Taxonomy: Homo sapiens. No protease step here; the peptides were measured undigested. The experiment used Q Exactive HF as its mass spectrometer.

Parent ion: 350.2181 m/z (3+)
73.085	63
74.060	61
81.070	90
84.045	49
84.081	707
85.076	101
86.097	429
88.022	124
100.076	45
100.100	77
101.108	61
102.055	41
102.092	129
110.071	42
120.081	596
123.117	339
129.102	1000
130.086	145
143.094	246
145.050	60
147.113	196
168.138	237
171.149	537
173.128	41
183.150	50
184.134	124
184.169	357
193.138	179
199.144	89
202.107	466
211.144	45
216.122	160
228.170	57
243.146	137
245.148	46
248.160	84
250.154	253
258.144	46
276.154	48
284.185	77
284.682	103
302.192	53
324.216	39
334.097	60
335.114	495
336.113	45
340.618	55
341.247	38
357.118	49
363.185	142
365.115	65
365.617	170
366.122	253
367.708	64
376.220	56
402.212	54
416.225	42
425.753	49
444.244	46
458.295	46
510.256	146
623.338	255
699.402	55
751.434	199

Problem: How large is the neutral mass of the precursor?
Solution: 1047.632 Da [(m/z − 1.00728) × 3].

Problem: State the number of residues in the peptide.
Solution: Its length is 9 residues.

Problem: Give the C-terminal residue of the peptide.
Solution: It is lysine (K).

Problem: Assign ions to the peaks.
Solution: {"147.113": "y1+ +K", "74.060": "y1++", "276.154": "y2+ +E", "363.185": "y3+ +S", "510.256": "y4+ +F", "623.338": "y5+ +L", "751.434": "y6+ +K", "376.220": "y6++", "425.753": "y7++ +V", "199.144": "b2+ +VV", "129.102": "y1-H2O+", "130.086": "y1-NH3+", "258.144": "y2-H2O+", "367.708": "y6-NH3++", "171.149": "a2+", "84.045": "imm. E-H2O", "84.081": "imm. K-NH3", "86.097": "imm. L/I", "101.108": "imm. K", "102.055": "imm. E", "120.081": "imm. F"}

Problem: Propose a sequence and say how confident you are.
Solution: VVVKLFSEK (confidence 99%)

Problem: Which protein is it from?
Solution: Peroxisomal acyl-coenzyme A oxidase 1 (ACOX1, Q15067), residues 534 to 542.

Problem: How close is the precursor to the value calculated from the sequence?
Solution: We calculate m/z 350.2182, so the error is -0.3 ppm.

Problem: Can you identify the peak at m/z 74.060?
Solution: The peak at m/z 74.060 belongs to y1++, i.e. the last residue (K), charge 2+.

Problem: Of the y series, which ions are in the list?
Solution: y1, y2, y3, y4, y5, y6 and y7.